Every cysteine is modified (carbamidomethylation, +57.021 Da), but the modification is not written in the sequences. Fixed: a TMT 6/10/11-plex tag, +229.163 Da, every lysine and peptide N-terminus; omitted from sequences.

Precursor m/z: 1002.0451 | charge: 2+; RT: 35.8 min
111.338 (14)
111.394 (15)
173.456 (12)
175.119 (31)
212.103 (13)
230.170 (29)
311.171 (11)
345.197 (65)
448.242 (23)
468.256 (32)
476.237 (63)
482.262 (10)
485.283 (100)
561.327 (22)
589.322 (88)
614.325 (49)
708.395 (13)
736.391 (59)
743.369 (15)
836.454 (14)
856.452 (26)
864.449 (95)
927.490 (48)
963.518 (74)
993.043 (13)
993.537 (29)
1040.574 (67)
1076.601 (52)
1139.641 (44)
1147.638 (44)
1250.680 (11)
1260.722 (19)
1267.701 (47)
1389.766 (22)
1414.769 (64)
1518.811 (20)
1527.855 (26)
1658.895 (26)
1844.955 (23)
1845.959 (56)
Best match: DMLFQVLALEEPNVR - 0.99
PTMs: only the fixed ones
Calculated monoisotopic mass: 2002.0760 Da
Mass error: -0.2 ppm
Explained intensity: 91%
Bonds covered: 12 of 14
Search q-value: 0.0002
Source protein: Sepiapterin reductase (SPR, P35270)
Protein's organism: Homo sapiens
Precursor neutral mass: 2002.076 Da
Annotated peaks:
m/z 175.119: y1
m/z 485.283: y4
m/z 614.325: y5
m/z 743.369: y6
m/z 856.452: y7
m/z 927.490: y8
m/z 1040.574: y9
m/z 1139.641: y10
m/z 1267.701: y11
m/z 1414.769: y12
m/z 1527.855: y13
m/z 1658.895: y14
m/z 345.197: b1
m/z 476.237: b2
m/z 589.322: b3
m/z 736.391: b4
m/z 864.449: b5
m/z 963.518: b6
m/z 1076.601: b7
m/z 1147.638: b8
m/z 1260.722: b9
m/z 1389.766: b10
m/z 1518.811: b11
m/z 468.256: y4-NH3
m/z 1250.680: y11-NH3
m/z 448.242: a2
m/z 561.327: a3
m/z 708.395: a4
m/z 836.454: a5
m/z 993.043: precursor-H2O 2+
m/z 993.537: precursor-NH3 2+
m/z 212.103: int. PN
m/z 311.171: int. PNV
m/z 230.170: tag ion

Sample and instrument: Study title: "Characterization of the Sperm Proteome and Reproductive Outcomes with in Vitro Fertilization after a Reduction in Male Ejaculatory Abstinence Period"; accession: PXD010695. Species: Homo sapiens. Sample conditions: material: sperm from semen; clinical group: normal. The sample was digested using trypsin. Spectra from Orbitrap Fusion, fragmentation method HCD.